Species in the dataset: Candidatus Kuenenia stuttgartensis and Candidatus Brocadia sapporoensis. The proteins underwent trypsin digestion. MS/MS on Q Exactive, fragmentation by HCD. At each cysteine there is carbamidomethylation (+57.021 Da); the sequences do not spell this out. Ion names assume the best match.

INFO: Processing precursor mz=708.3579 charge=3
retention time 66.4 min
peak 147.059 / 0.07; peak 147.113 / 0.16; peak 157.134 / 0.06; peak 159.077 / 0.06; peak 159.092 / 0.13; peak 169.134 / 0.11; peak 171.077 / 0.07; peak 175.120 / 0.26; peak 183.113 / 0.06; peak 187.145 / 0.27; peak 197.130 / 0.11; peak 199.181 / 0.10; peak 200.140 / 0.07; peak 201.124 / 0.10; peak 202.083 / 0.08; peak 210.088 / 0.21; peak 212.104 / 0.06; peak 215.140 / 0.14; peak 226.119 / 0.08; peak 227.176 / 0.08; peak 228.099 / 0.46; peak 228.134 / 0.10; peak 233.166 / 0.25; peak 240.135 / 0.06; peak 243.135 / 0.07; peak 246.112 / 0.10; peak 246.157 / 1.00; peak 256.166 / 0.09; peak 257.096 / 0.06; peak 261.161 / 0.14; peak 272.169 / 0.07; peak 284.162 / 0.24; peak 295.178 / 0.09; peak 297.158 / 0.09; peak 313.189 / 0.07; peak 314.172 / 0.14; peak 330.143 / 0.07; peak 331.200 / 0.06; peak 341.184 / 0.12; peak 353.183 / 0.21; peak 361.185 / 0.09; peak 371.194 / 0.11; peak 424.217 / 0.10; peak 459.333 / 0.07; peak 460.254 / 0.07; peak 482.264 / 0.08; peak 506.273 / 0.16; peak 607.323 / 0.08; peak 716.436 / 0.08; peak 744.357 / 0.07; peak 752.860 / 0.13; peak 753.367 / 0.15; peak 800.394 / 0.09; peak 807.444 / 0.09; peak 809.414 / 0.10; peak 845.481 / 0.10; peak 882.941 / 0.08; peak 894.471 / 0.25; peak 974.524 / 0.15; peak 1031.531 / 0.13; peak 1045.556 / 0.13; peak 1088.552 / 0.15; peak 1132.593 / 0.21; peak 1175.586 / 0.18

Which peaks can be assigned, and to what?
y1 +R = 175.120, y2 +A = 246.157, y3 +D = 361.185, y4 +V = 460.254, y5 +F = 607.323, y7 +VT = 807.444, y8 +S = 894.471, y9 +H = 1031.531, y10 +G = 1088.552, y11 +S = 1175.586, y14++ +SNQ = 752.860, y15++ +I = 809.414, y16++ +F = 882.941, b3 +GST = 246.112, y14-NH3++ = 744.357, y15-H2O++ = 800.394, b3-H2O = 228.099, b4-H2O = 341.184, int(IS-H2O) = 183.113, int(TL-CO) = 187.145, int(TL-H2O) = 197.130, int(IS) = 201.124, int(SN) = 202.083, int(TL) = 215.140, int(LF-CO) = 233.166, int(LF) = 261.161, int(SNQ) = 330.143, y14++ isotope = 753.367

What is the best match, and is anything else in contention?
GSTLFISNQSGHSVTFVDAR
Reliability: 99%
Next best: none close